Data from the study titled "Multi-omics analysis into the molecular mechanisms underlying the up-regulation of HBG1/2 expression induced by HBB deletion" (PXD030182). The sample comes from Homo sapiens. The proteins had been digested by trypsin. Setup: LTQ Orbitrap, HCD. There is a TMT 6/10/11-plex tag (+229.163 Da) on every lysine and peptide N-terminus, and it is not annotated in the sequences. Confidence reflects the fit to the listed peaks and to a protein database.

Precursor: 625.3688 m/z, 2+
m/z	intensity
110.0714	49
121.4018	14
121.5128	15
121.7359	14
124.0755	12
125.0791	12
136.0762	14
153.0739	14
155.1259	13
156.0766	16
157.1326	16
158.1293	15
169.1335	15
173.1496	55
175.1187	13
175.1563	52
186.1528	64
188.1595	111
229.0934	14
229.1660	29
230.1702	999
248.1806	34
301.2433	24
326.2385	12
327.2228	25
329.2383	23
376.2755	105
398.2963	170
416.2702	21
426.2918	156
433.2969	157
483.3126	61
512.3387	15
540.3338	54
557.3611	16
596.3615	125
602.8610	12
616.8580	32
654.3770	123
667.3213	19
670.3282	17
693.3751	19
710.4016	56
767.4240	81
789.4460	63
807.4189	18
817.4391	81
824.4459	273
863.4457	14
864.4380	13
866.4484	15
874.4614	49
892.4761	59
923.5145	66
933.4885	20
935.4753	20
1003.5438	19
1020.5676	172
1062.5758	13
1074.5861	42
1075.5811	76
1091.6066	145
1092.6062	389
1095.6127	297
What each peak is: 136.08 Y immonium, 229.09 int(GGN), 230.17 cleaved tag, 327.22 b1+, 376.28 y1+, 398.30 a2+, 416.27 y2-NH3+, 426.29 b2+, 433.30 y2+, 483.31 b3+, 512.34 a4+, 540.33 b4+, 596.36 y3+, 616.86 prec-NH3++, 654.38 b5+, 693.38 y4-NH3+, 710.40 y4+, 767.42 y5+, 789.45 a6+, 807.42 y6-NH3+, 817.44 b6+, 824.45 y6+, 874.46 b7+, 923.51 y7+
Best candidate: PVGGNYGK, 0.99
Molecular formula: C51[13C]8H94N12[15N]2O15 | Share of listed intensity explained: 58% | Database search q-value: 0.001 | Neutral mass: 1248.723 Da